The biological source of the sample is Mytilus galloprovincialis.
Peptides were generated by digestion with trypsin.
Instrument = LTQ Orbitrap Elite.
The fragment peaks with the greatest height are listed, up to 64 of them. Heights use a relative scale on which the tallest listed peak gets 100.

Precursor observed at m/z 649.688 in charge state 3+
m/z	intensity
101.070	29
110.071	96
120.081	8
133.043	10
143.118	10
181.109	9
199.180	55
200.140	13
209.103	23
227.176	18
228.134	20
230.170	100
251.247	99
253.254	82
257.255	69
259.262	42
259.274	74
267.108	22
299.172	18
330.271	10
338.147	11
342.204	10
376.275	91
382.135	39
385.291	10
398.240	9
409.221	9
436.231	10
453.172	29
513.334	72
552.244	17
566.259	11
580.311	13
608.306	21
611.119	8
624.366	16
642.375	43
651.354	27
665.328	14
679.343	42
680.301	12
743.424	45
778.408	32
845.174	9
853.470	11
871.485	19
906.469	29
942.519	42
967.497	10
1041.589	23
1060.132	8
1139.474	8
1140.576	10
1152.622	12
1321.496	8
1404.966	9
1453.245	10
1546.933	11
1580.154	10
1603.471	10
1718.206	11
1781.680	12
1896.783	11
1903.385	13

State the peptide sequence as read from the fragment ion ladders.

The 3+ precursor at m/z 649.688 corresponds to a neutral mass of 1946.042 Da.

The y series is read from the C-terminus and starts from water plus a proton (19.018):
y1 376.275: +357.257 = K(+229.16)
y2 513.334: +137.059 = H
y3 642.375: +129.041 = E
y4 743.424: +101.049 = T
y5 871.485: +128.061 = Q
y6 942.519: +71.034 = A
y7 1041.589: +99.070 = V
How far from the last y ion to MH+? 905.46 = an unread stretch

Take a proton (1.007) as the start and read the b series from the N-terminus:
b2 227.176: +226.169 = maybe L/I + L/I
b3 342.204: +115.028 = D
b5 608.306: +266.102 = a gap that could be E + H
b6 679.343: +71.037 = A
b7 778.408: +99.065 = V
b8 906.469: +128.061 = Q

So far the sequence reads [226.169 Da]D[266.102 Da]AVQVAQTEHK(+229.16), with masses in place of the unread parts.

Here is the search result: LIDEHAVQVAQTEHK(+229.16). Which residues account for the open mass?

226.169: LI, 226.168 by calculation
266.102: EH, 266.102 by calculation
Total: 1946.042 Da calculated, 1946.042 Da from the precursor.

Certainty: confident
Matched peaks: 101.070 imm Q, 110.071 imm H, 181.109 int(HA-CO), 199.180 a2, 200.140 int(VQ-CO), 209.103 int(HA), 227.176 b2, 228.134 int(VQ), 230.170 whole tag, 267.108 int(EH), 299.172 int(AVQ), 338.147 int(EHA), 342.204 b3, 376.275 y1, 382.135 int(DEH), 398.240 int(AVQV), 436.231 int(HAVQ), 453.172 int(DEHA), 513.334 y2, 580.311 a5, 608.306 b5, 624.366 y3-H2O, 642.375 y3, 679.343 b6, 743.424 y4, 778.408 b7, 853.470 y5-H2O, 871.485 y5, 906.469 b8, 942.519 y6, 1041.589 y7, 1152.622 y8-NH3